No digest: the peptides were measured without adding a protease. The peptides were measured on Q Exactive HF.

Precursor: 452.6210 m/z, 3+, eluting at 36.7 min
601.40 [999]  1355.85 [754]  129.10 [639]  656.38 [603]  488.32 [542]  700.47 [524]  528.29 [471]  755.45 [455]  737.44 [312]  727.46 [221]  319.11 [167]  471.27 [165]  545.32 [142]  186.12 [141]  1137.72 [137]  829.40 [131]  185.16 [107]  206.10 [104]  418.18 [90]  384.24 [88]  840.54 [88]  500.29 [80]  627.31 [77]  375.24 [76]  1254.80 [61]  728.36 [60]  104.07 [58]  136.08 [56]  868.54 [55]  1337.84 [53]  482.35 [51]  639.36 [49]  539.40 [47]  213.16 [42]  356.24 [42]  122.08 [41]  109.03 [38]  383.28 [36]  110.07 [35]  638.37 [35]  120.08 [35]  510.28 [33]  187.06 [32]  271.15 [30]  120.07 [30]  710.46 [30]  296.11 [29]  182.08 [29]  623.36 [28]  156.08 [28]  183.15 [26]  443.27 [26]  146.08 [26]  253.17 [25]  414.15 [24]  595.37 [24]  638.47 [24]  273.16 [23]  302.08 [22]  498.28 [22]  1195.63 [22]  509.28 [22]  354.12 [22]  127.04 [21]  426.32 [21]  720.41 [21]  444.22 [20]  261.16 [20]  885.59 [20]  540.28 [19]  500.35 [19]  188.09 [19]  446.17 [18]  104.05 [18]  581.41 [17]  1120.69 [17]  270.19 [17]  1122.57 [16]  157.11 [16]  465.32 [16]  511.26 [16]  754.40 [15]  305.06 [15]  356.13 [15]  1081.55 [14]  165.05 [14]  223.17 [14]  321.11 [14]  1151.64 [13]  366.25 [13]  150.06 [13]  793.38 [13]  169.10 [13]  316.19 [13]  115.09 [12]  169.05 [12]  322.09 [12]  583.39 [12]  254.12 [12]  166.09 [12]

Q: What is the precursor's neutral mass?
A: Take the m/z, subtract 1.00728, multiply what remains by 3, and you get 1354.841 Da.

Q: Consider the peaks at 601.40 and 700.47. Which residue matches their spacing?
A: The peaks are 99.07 apart, matching valine (V) with residue mass 99.07.

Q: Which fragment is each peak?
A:
y1: 120.07
int VI-CO: 185.16
int GK: 186.12
int VI: 213.16
b2-NH3: 254.12
int LR: 270.19
b2: 271.15
int SGK: 273.16
a3: 356.24
y3: 375.24
int ILR: 383.28
b3: 384.24
a4: 443.27
b4: 471.27
int VILR: 482.35
y4: 488.32
a5: 500.29
b5-H2O: 510.28
b5-NH3: 511.26
b5: 528.29
y5-H2O: 583.39
y5: 601.40
b6-H2O: 638.37
b6-NH3: 639.36
b6: 656.38
y6: 700.47
a7: 727.46
b7-H2O: 737.44
b7: 755.45
a8: 840.54
b8: 868.54
y8: 885.59
b10-NH3: 1120.69
b10: 1137.72
parent: 1355.85

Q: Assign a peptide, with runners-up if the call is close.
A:
1) RNLSGKVILRVT, very strong, 99%